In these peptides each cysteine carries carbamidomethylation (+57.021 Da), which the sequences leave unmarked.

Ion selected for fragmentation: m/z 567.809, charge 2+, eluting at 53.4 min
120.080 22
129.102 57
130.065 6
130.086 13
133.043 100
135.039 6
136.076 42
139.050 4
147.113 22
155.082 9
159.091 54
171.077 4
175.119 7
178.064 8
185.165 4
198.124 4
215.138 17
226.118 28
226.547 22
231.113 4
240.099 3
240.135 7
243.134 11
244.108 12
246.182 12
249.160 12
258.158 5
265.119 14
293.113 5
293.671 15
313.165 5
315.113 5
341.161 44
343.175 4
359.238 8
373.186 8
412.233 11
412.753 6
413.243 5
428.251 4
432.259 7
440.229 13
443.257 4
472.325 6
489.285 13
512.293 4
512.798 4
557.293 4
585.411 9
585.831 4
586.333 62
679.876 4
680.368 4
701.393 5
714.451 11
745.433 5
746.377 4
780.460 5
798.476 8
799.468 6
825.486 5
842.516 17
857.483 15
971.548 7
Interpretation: YEQELILAR [99%]
Modified residues: none
Elemental formula: C51H83N13O16
Explained intensity: 17%
Bonds covered: 7 of 8
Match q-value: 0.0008
Protein match: histidine kinase (Ferpe_1664, H9UDX9)
Residues: 630-638
Explained peaks:
120.080 22 unassigned
129.102 57 unassigned
130.065 6 unassigned
130.086 13 unassigned
133.043 100 unassigned
135.039 6 unassigned
136.076 42 imm(Y)
139.050 4 unassigned
147.113 22 unassigned
155.082 9 unassigned
159.091 54 unassigned
171.077 4 unassigned
175.119 7 y1
178.064 8 unassigned
185.165 4 unassigned
198.124 4 unassigned
215.138 17 unassigned
226.118 28 unassigned
226.547 22 unassigned
231.113 4 unassigned
240.099 3 unassigned
240.135 7 unassigned
243.134 11 unassigned
244.108 12 unassigned
246.182 12 unassigned
249.160 12 unassigned
258.158 5 unassigned
265.119 14 a2
293.113 5 b2
293.671 15 unassigned
313.165 5 unassigned
315.113 5 unassigned
341.161 44 unassigned
343.175 4 unassigned
359.238 8 y3
373.186 8 unassigned
412.233 11 unassigned
412.753 6 y7-H2O^2
413.243 5 y7-NH3^2
428.251 4 unassigned
432.259 7 unassigned
440.229 13 unassigned
443.257 4 unassigned
472.325 6 y4
489.285 13 unassigned
512.293 4 unassigned
512.798 4 unassigned
557.293 4 unassigned
585.411 9 y5
585.831 4 unassigned
586.333 62 unassigned
679.876 4 unassigned
680.368 4 unassigned
701.393 5 unassigned
714.451 11 y6
745.433 5 unassigned
746.377 4 unassigned
780.460 5 unassigned
798.476 8 unassigned
799.468 6 unassigned
825.486 5 y7-NH3
842.516 17 y7
857.483 15 unassigned
971.548 7 y8

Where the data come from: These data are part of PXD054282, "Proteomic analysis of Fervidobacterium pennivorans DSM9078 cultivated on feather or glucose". The material is from Fervidobacterium pennivorans DSM 9078. Cleaved with trypsin. MS instrument: Orbitrap Exploris 480.